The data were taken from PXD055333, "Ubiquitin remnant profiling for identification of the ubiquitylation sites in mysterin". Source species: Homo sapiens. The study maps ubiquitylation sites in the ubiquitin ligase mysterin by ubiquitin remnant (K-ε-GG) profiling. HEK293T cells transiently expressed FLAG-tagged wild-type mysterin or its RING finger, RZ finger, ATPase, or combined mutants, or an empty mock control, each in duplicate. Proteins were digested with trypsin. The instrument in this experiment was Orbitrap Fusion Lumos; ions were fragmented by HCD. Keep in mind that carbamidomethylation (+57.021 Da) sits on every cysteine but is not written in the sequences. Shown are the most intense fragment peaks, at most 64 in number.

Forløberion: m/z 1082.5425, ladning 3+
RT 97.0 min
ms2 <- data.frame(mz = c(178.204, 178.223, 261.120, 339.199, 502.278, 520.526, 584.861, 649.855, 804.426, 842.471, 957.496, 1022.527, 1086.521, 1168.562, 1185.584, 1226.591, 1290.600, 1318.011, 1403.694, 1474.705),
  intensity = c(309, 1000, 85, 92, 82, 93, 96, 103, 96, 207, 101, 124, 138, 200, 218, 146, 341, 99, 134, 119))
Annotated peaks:
y8 842.471
y9 957.496
y10 1086.521
y12 1290.600
y13 1403.694
y14 1474.705
b8 1022.527
b9 1185.584
y12-CH4SO 1226.591
b9-NH3 1168.562
internal-PLQ 339.199
Potential peptides:
* [Gln->pyro-Glu]-QLK[GG]EAQVQYPLQTFAIGM[Oxidation]EDSPDLLAAR (confidence 90%)
Mods: cyclisation to pyroglutamate on the N-terminus, a diglycine remnant of ubiquitin on K3 and oxidation on M18
Chemical formula: C143H225N37O47S
Theoretical neutral mass: 3244.6074 Da
Precursor error: -0.5 ppm
Matched intensity: 48%
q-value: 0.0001
Protein match: Asparagine synthetase [glutamine-hydrolyzing] (ASNS, P08243)
Precursor neutral mass: 3244.606 Da
Residues the ladder does not order: Q1-Q8, P10-F14, G17-M18, S21-R28